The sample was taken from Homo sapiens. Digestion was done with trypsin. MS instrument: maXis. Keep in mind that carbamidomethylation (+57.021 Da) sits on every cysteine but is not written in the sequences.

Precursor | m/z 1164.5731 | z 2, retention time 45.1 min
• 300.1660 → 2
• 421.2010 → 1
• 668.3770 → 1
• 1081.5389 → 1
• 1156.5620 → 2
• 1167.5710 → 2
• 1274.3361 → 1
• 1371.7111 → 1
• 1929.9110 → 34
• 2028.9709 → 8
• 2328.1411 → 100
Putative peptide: WLVPATCEPIQSVFFFSGDK
Match confidence: probable, 90%
Not ruled out: none in contention
Modifications: only the fixed ones
Intensity explained: 97%
Bond coverage: 5 of 19
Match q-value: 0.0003
Protein: Vitronectin (VTN, P04004)
Precursor neutral mass: 2327.132 Da
Specificity: one end was not made by the enzyme
Marked peaks: 2328.1411 (prec) | 1929.9110 (y17) | 2028.9709 (y18) | 1167.5710 (b10) | 300.1660 (b2) | 1371.7111 (y12) | 668.3770 (b6)